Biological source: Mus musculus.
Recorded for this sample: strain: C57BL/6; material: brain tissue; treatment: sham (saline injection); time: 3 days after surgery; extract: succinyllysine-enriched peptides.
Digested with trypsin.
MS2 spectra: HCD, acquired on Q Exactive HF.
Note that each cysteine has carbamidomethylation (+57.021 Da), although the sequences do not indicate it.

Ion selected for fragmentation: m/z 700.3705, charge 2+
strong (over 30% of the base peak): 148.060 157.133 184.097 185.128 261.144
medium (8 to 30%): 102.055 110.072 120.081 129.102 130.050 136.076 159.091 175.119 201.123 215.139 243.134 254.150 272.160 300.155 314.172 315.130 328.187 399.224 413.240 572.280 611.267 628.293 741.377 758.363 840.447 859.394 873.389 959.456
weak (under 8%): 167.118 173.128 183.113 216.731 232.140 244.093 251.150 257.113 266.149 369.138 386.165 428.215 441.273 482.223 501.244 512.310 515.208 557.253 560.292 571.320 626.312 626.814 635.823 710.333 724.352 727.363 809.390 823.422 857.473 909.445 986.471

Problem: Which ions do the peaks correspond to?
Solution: E immonium at 102.055 | y1-H2O at 130.050 | y1 at 148.060 | a2 at 215.139 | b2 at 243.134 | y2 at 261.144 | b3 at 314.172 | internal EAN at 315.130 | internal ANEA at 386.165 | internal VK(+100.02)A at 399.224 | y7-H2O(2+) at 413.240 | b4 at 428.215 | internal LVK(+100.02) at 441.273 | internal ALVK(+100.02) at 512.310 | b5 at 557.253 | y4 at 560.292 | b6-NH3 at 611.267 | b6 at 628.293 | b7-NH3 at 724.352 | b7 at 741.377 | b8-NH3 at 823.422 | b8 at 840.447

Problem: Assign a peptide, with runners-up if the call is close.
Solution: IEANEALVK(+100.02)ALE
Reliability: 99%
Alternative assignments: nothing close

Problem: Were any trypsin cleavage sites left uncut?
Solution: There are none.

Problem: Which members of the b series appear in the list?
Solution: b2, b3, b4, b5, b6, b7 and b8.